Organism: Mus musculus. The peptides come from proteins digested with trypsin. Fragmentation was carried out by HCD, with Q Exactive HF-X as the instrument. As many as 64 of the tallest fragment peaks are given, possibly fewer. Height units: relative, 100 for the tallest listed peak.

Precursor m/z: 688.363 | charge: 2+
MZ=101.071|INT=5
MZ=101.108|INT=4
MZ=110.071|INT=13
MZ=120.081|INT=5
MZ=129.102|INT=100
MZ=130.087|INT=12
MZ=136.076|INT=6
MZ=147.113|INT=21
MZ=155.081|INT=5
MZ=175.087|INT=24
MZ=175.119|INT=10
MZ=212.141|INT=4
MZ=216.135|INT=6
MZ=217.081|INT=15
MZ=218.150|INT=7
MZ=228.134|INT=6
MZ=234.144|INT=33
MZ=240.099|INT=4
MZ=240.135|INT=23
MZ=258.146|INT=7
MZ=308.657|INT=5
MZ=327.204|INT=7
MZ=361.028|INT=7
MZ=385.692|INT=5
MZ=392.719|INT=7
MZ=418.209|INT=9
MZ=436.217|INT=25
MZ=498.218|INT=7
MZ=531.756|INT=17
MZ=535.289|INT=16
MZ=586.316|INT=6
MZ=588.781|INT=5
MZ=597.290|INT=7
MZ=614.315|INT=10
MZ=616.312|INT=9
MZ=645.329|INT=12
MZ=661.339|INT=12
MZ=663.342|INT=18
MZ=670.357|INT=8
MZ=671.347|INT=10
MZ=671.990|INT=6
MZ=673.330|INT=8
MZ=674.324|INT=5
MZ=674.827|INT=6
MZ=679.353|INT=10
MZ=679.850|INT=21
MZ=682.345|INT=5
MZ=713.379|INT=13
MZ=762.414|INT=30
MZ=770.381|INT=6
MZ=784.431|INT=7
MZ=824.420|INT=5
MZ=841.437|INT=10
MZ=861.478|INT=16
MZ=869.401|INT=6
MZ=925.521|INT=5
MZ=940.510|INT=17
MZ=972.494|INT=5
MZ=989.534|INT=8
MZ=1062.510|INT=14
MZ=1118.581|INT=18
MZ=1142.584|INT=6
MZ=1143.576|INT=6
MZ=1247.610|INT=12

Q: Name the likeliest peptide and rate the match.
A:
* KEEQVVQVW(ox)SK (0.90)

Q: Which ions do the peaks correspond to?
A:
147.113 y1
234.144 y2
436.217 y3
535.289 y4
663.342 y5
762.414 y6
861.478 y7
989.534 y8
1118.581 y9
1247.610 y10
258.146 b2
614.315 b5
713.379 b6
841.437 b7
940.510 b8
1142.584 b9
129.102 y1-H2O
130.087 y1-NH3
216.135 y2-H2O
418.209 y3-H2O
645.329 y5-H2O
240.135 b2-H2O
498.218 b4-NH3
597.290 b5-NH3
824.420 b7-NH3
101.108 a1
586.316 a5
679.353 parent-H2O++
679.850 parent-NH3++
228.134 int QV
327.204 int QVV
101.071 immonium Q

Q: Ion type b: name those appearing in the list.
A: b2, b5, b6, b7, b8 and b9.

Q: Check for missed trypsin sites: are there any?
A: 1 missed, following K1.

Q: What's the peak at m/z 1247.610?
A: m/z 1247.610 = y10; the last 10 residues (EEQVVQVWSK), charge 1+.